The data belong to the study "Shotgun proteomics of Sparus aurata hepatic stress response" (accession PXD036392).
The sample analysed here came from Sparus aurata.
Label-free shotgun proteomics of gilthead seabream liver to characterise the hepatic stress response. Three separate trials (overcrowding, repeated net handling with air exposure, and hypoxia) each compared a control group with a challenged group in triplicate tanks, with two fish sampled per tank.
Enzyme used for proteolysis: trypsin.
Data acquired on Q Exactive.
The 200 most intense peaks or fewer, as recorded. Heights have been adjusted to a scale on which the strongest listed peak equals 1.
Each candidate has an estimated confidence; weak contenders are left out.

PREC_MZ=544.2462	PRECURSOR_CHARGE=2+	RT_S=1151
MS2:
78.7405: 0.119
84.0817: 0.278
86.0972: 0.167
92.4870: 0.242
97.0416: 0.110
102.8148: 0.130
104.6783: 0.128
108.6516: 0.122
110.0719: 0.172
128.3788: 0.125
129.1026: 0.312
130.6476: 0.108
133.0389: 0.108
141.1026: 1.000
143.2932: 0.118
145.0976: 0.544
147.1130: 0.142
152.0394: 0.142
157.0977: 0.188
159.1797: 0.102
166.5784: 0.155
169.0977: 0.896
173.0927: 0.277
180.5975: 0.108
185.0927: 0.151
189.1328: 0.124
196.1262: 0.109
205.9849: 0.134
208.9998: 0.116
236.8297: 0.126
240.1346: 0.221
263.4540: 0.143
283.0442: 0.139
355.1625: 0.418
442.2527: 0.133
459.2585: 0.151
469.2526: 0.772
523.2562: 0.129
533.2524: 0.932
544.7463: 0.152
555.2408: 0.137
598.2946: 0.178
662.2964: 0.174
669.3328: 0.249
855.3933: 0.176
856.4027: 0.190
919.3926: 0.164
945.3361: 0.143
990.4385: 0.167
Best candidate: PAADAEPGM(ox)GR
Confidence in the match: near certain
Alternatives: n/a
Calculated mass: 1086.4764 Da | Share of listed intensity explained: 50% | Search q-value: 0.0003 | Protein: Extended synaptotagmin 1 (ESYT1, A0A671VN36)
Peak assignments: 533.2524 [y(5)], 662.2964 [y(6) +E], 919.3926 [y(9) +ADA], 990.4385 [y(10) +A], 169.0977 [b(2) +PA], 240.1346 [b(3) +A], 355.1625 [b(4) +D], 555.2408 [b(6) +AE], 469.2526 [y(5)-CH4SO], 598.2946 [y(6)-CH4SO], 669.3328 [y(7)-CH4SO], 855.3933 [y(9)-CH4SO], 141.1026 [a(2)], 856.4027 [y(9)-CH4SO 13C]